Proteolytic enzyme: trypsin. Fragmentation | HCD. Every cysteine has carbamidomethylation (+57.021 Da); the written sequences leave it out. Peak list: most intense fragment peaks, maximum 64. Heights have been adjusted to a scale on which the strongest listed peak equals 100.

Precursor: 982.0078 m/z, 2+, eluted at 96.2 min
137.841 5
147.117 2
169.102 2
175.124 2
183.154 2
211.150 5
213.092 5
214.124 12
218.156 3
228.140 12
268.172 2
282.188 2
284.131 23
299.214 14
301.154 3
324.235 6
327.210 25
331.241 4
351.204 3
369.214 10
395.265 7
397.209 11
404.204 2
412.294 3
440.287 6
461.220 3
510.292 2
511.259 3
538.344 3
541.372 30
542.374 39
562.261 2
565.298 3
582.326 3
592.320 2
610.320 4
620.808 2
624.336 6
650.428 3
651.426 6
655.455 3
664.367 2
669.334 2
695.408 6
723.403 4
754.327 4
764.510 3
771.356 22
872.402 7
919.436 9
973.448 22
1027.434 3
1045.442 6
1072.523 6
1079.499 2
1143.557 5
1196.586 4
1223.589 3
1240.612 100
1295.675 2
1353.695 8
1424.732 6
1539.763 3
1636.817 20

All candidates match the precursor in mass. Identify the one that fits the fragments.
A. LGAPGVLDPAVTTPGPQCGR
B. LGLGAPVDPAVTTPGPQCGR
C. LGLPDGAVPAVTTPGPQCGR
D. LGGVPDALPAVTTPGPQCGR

D, sequence LGGVPDALPAVTTPGPQCGR.

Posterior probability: 99%
Fragment annotation:
m/z 771.356: y7
m/z 872.402: y8
m/z 973.448: y9
m/z 1072.523: y10
m/z 1143.557: y11
m/z 1240.612: y12
m/z 620.808: y12 2+
m/z 1353.695: y13
m/z 1424.732: y14
m/z 1539.763: y15
m/z 1636.817: y16
m/z 610.320: b7
m/z 723.403: b8
m/z 754.327: y7-NH3
m/z 1223.589: y12-NH3
m/z 582.326: a7
m/z 695.408: a8
m/z 369.214: int(PAVT)
m/z 397.209: int(PDAL)
m/z 565.298: int(PDALPA)